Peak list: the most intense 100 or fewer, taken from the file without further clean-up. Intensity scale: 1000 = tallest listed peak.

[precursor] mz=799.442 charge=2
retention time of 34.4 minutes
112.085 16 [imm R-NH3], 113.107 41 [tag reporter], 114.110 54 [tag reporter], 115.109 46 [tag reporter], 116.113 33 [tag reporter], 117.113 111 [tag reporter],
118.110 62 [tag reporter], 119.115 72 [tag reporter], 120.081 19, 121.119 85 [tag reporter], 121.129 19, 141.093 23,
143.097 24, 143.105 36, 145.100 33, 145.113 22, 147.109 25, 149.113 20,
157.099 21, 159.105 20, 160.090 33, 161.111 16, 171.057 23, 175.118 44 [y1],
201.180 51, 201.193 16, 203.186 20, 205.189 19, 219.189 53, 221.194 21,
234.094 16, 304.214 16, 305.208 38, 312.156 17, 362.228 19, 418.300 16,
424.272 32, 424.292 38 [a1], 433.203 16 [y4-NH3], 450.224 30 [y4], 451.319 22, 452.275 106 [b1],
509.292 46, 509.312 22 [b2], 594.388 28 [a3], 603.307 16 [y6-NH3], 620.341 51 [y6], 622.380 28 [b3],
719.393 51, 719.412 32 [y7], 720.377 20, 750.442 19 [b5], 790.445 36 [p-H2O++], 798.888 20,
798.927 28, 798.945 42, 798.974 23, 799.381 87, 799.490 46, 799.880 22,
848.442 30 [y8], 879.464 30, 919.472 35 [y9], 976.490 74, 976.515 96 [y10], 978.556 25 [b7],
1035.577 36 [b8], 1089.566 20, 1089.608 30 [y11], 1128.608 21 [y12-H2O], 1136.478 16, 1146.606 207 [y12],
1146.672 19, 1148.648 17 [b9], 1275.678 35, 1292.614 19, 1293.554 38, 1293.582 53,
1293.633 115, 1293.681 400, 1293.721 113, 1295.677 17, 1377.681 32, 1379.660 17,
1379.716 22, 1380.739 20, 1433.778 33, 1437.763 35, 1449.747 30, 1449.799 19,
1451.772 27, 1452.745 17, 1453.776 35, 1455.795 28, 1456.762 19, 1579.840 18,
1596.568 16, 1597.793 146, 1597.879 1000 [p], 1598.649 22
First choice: (itraq8)-FGLGAEVGISTSR, probability 99%
PTMs: an iTRAQ 8-plex tag on the N-terminus | Theoretical neutral mass: 1596.8778 Da | Intensity explained: 49% | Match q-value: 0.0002 | Protein match: Delta-1-pyrroline-5-carboxylate synthase (Aldh18a1, Q9Z110) | Location: 733-745 | Organism: Mus musculus | Observed mass: 1596.869 Da

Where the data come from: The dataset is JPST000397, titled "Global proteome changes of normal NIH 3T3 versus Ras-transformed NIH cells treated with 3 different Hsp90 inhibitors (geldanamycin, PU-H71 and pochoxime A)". Sample origin: Mus musculus. Experimental condition: material: cultured fibroblast cells; time: 24 h treatment; medium: DMEM with 10% fetal bovine serum; mixed in run: normal NIH-3T3 and Ras-transformed NIH-3T3 cells treated with vehicle (DMSO), geldanamycin, PU-H71 or pochoxime A. enzyme=trypsin. The mass spectrometer was TripleTOF 5600.